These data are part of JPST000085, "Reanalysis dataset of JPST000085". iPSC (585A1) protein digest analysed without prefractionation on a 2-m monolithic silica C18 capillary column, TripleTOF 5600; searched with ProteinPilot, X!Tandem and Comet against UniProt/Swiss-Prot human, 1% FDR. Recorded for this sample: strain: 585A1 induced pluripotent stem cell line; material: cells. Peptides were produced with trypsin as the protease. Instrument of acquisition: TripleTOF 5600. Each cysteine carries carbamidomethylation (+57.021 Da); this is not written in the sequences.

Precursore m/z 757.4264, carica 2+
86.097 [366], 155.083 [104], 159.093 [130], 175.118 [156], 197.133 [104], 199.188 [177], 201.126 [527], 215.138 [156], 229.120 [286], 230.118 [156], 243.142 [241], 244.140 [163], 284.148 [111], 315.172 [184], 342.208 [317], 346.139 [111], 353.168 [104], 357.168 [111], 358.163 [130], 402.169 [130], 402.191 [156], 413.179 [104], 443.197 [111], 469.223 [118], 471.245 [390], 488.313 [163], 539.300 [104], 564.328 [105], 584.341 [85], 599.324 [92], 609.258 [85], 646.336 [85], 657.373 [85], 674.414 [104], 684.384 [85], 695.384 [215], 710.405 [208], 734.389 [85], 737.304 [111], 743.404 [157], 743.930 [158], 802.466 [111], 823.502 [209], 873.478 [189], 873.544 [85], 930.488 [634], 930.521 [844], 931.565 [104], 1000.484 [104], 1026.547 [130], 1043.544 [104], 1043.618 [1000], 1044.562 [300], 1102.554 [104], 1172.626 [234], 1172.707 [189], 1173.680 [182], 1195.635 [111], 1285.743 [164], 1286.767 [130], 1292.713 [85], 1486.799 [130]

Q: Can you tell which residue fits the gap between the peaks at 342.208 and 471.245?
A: Difference 129.037, in line with glutamate (E) (residue mass 129.043).

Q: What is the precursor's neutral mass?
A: Result 1512.838 Da; calc: (m/z − 1.00728) × 2.

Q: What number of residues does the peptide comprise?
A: A total of 13 residues.

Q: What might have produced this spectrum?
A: DILEIGAQWSILR, probability 99%

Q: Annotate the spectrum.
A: 1043.618 is y9+, 930.521 is y8+, 201.126 is a2+, 471.245 is b4+, 86.097 is imm. L/I, 342.208 is b3+, 229.120 is b2+, 1172.626 is y10+, 873.478 is y7+, 1285.743 is y11+, 488.313 is y4+, 175.118 is y1+, 159.093 is imm. W, 1026.547 is b9+, 802.466 is y6+, 674.414 is y5+, 657.373 is y5-NH3+, 584.341 is b5+

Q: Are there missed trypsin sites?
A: Zero missed sites.

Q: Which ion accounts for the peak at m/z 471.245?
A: That peak, m/z 471.245, is b4+: the first 4 residues (DILE), charge 1+.

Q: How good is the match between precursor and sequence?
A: Referenced to the computed m/z of 757.4223, the error is +5.4 ppm.